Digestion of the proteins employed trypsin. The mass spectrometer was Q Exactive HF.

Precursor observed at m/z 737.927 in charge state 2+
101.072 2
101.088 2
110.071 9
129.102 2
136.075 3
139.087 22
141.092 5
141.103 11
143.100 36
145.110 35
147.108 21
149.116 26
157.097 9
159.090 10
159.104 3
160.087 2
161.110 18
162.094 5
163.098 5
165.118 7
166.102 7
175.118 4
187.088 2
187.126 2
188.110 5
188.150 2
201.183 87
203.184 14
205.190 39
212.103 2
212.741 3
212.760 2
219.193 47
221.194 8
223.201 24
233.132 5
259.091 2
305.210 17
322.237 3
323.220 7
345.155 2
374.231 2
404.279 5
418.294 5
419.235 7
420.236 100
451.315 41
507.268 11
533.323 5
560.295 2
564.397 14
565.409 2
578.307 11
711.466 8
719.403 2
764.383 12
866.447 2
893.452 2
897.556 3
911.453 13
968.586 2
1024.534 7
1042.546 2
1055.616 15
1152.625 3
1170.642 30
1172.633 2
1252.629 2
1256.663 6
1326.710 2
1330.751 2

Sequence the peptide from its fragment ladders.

Given a precursor m/z of 737.927 and a charge of 2+, the neutral mass equals 1473.839 Da.

Beginning at water plus a proton (19.018), read the y ions from the C-terminus:
y1 451.315: +432.297 = K(+304.21)
y2 564.397: +113.082 = L/I
y3 711.466: +147.069 = F
y5 968.586: +257.120 = a gap (could be A + W, or E + Q, in either order)
y6 1055.616: +87.030 = S
The gap from the last y ion to the whole peptide (MH+) is 419.23, which corresponds to maybe D, after taking off the terminal +304.21

b series, read from the N-terminus, starting from a proton (1.007):
b1 420.236: +419.229 = maybe D, after taking off the terminal +304.21
b2 507.268: +87.032 = S
b3 578.307: +71.039 = A
b4 764.383: +186.076 = W
b5 911.453: +147.070 = F
b6 1024.534: +113.081 = L/I
Last b ion to MH+ minus water: 432.30 = K(+304.21)

So far the sequence reads {419.229}SAWFLK(itraq8), with masses in place of the unread parts. L is written for L/I.

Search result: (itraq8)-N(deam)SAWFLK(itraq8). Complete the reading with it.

The gap of 419.229 is (itraq8)-N(deam), calculated 419.232.
Calculated mass 1473.844 Da; observed 1473.839 Da.

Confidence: 99%
Fragment matches: 451.315: y1; 564.397: y2; 711.466: y3; 968.586: y5; 1055.616: y6; 420.236: b1; 507.268: b2; 578.307: b3; 764.383: b4; 911.453: b5; 1024.534: b6; 560.295: b3-H2O; 345.155: internal SAW; 159.090: imm W; 305.210: tag ion